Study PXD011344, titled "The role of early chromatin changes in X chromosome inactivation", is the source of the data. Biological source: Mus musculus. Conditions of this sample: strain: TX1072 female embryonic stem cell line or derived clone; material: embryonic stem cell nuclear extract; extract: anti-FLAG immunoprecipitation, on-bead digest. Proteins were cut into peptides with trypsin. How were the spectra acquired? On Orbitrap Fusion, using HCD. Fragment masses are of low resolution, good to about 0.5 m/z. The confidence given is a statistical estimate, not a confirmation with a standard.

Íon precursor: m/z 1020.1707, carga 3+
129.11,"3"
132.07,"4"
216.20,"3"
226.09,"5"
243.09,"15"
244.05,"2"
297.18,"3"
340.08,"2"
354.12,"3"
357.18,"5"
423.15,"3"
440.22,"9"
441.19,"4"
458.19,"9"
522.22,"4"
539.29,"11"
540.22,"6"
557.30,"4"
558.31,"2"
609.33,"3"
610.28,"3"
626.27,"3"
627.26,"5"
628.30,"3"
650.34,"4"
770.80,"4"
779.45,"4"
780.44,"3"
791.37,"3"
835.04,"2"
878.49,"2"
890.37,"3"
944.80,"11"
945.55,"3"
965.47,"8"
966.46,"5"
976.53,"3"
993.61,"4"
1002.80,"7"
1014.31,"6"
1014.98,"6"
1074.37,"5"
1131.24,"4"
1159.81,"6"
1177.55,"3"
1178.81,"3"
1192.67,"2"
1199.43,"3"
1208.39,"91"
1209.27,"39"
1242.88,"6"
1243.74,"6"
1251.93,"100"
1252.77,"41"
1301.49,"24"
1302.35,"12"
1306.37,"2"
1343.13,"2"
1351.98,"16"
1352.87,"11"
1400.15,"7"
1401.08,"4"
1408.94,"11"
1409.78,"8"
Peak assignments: 1251.93 is y(24)(2+), 1208.39 is y(23)(2+), 1301.49 is y(25)(2+), 1351.98 is y(26)(2+), 243.09 is b(2), 944.80 is y(17)(2+), 539.29 is b(5)-H2O, 1408.94 is y(27)(2+), 440.22 is b(4)-H2O, 458.19 is b(4), 965.47 is y(9), 1159.81 is y(22)(2+), 1014.31 is parent-H2O(3+), 357.18 is b(3), 226.09 is b(2)-NH3, 966.46 is y(9) isotope, 627.26 is b(6)-NH3, 1131.24 is y(21)(2+), 779.45 is y(7), 557.30 is b(5), 650.34 is y(6), 626.27 is b(6)-H2O, 628.30 is b(6)-NH3 isotope, 890.37 is b(17)(2+), 878.49 is y(8), 340.08 is b(3)-NH3, 1192.67 is y(11)
Match: NQNTVSPGNSGDRPQQVSQVSVEAFSGLR
Estimated confidence: 0.99
Other contenders: -
Share of listed intensity explained: 62%
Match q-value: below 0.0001
Source protein: Protein MCM10 homolog (Mcm10, Q0VBD2)
Location: 242-270
Species: Mus musculus
Precursor neutral mass: 3057.490 Da
Residues the ladder does not order: N1-Q2, N9-D12, R13-V17, Q19-V20, A24-R29